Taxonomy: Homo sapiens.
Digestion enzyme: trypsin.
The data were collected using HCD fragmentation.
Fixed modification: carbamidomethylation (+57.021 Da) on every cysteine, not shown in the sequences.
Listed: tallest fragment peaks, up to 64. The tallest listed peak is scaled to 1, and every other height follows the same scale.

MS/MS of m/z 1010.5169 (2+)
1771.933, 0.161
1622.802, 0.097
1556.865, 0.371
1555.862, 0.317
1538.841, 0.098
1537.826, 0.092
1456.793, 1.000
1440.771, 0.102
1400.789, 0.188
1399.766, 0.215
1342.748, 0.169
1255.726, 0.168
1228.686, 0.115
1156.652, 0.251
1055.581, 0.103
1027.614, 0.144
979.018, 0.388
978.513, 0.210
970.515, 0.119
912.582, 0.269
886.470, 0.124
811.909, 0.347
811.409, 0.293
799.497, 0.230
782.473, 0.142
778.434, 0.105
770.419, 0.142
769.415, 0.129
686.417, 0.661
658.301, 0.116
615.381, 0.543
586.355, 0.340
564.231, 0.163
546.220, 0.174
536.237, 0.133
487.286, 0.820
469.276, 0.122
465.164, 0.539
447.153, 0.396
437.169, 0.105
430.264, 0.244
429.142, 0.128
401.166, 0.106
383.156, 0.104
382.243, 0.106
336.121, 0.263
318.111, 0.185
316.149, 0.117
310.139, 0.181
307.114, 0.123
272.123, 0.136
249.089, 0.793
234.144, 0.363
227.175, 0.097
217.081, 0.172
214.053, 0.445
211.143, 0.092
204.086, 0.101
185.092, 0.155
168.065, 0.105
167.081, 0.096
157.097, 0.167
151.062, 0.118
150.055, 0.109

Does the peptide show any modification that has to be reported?
Yes, the peptide carries oxidation on M2.

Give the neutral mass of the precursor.
Applying (m/z − 1.00728) × 2 yields 2019.019 Da.

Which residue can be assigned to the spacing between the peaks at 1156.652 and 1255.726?
They sit 99.074 apart, and that matches valine (V) (residue mass 99.068).

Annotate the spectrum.
1456.793 (y15); 487.286 (y5); 249.089 (b2); 686.417 (y7); 615.381 (y6); 465.164 (b4); 447.153 (b4-H2O); 979.018 (p-CH4SO 2+ isotope); 1556.865 (y16 isotope); 234.144 (y2); 1555.862 (y16); 912.582 (y9); 336.121 (b3); 1156.652 (y11); 430.264 (y4); 799.497 (y8); 1399.766 (y14); 978.513 (p-CH4SO 2+); 318.111 (b3-H2O); 546.220 (b5-H2O); 217.081 (internal SE); 1342.748 (y13); 1255.726 (y12); 157.097 (internal VG); 564.231 (b5); 1771.933 (y18); 185.092 (b2-CH4SO); 1027.614 (y10); 782.473 (y8-NH3); 272.123 (b3-CH4SO); 536.237 (a5); 886.470 (y18 2+); 469.276 (y5-H2O); 316.149 (internal SEV); 382.243 (internal KGPV); 401.166 (b4-CH4SO); 778.434 (y16 2+); 437.169 (a4); 1538.841 (y16-NH3); 227.175 (internal LI)

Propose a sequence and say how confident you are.
TM[Oxidation]SEVGGSVEDLIAKGPVSK, probability 99%

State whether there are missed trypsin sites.
1 in total, after K15.